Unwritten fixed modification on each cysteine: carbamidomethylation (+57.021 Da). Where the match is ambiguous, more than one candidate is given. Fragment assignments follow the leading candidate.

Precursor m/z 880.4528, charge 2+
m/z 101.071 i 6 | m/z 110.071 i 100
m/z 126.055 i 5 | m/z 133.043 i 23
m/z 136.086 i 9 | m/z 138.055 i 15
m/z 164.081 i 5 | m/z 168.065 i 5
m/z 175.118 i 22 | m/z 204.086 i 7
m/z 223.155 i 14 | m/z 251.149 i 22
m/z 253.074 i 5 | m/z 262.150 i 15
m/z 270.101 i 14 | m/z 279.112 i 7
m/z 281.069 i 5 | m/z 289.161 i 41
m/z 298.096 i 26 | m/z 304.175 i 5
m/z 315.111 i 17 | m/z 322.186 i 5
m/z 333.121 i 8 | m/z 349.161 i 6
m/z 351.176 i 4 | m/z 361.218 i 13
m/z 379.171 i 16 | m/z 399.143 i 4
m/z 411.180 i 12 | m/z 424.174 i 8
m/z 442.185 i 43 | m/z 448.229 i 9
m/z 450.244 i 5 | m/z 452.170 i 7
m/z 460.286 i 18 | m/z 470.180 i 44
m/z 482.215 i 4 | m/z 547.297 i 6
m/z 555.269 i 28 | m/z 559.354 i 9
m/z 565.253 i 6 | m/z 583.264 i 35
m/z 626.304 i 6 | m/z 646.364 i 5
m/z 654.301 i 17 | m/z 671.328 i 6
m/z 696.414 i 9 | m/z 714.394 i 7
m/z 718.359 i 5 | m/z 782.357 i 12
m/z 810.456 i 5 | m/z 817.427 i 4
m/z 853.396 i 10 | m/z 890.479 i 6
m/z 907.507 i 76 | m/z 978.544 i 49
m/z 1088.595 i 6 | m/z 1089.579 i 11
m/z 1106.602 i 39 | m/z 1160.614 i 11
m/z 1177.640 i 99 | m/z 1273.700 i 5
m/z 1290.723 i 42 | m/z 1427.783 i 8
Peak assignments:
imm H: 110.07
y_11: 1177.64
y_8: 907.51
y_9: 978.54
b_4: 470.18
a_4: 442.19
y_12: 1290.72
y_10: 1106.60
b_5: 583.26
a_5: 555.27
internal CH: 298.10
imm C(cam): 133.04
internal HL: 251.15
y_1: 175.12
y_4: 460.29
b_6: 654.30
b_3-H2O: 315.11
y_2: 262.15
internal CH-CO: 270.10
internal HL-CO: 223.16
y_3: 361.22
b_7: 782.36
internal CHL: 411.18
y_11-NH3: 1160.61
y_10-NH3: 1089.58
b_8: 853.40
internal PNHV: 448.23
y_5: 559.35
y_6: 696.41
b_3: 333.12
y_13: 1427.78
b_4-H2O: 452.17
y_13²⁺: 714.39
internal PNH: 349.16
a_6: 626.30
internal PNHVV: 547.30
y_10-H2O: 1088.60
imm Q: 101.07
b_5-H2O: 565.25
y_8-NH3: 890.48
y_12-NH3: 1273.70
internal PNHVVV: 646.36
y_7: 810.46
internal HLA: 322.19
internal HLAQ: 450.24
internal CHLA: 482.22
internal NHV: 351.18
internal TCH: 399.14
Putative IDs:
1. ATCHLAQAPNHVVVSR	almost certain
Elemental formula: C74H122N26O22S; Error: -2.1 ppm; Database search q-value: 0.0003; Observed mass: 1758.891 Da; Specificity: one end was not made by the enzyme; Order not shown by the fragments: A1-C3

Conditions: Sample species: Rattus norvegicus. Sample details: method: nanoLC-MS/MS, data-dependent acquisition, label-free. Digested with trypsin.